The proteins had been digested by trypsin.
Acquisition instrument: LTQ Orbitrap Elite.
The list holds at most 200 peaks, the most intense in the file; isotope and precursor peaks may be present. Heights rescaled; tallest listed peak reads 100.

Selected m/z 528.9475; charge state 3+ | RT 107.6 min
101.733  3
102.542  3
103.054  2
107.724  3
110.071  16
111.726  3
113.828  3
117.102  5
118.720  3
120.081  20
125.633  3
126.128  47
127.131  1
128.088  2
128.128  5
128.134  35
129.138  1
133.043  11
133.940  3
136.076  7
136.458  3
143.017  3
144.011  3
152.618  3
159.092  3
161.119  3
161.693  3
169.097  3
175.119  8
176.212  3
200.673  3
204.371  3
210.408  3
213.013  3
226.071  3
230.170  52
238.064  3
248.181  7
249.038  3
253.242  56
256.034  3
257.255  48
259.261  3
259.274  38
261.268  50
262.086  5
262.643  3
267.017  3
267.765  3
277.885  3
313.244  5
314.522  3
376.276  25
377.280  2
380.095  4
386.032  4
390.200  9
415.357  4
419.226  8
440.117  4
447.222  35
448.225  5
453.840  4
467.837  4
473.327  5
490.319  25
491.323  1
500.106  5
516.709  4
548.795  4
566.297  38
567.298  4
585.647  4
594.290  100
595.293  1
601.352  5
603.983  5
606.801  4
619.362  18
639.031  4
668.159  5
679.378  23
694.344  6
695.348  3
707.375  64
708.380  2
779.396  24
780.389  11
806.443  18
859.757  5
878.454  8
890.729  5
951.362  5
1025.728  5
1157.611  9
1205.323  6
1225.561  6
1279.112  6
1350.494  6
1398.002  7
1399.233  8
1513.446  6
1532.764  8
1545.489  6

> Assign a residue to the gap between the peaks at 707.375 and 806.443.
The separation is 99.068, consistent with valine (V) at residue mass 99.068.

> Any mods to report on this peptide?
Yes, this peptide carries a TMT 6/10/11-plex tag on the N-terminus, carbamidomethylation on C1, carbamidomethylation on C6 and a TMT 6/10/11-plex tag on K9.

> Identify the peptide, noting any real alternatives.
[TMT6plex]-C[Carbamidomethyl]GFIVC[Carbamidomethyl]ENK[TMT6plex]
How sure: high
Other contenders: none

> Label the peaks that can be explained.
120.081: immonium F | 126.128: reporter ion | 127.131: reporter ion | 128.128: reporter ion | 128.134: reporter ion | 129.138: reporter ion | 133.043: immonium C(cam) | 230.170: cleaved tag | 376.276: y1 | 377.280: y1 M+1 | 390.200: b1 | 419.226: a2 | 447.222: b2 | 448.225: b2 M+1 | 490.319: y2 | 491.323: y2 M+1 | 566.297: a3 | 567.298: a3 M+1 | 594.290: b3 | 595.293: b3 M+1 | 601.352: y3-H2O | 619.362: y3 | 679.378: a4 | 707.375: b4 | 708.380: b4 M+1 | 779.396: y4 | 806.443: b5 | 878.454: y5

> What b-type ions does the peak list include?
b1, b2, b3, b4 and b5.

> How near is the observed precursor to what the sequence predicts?
The m/z should be 528.9475 in theory, so the error is +0.1 ppm.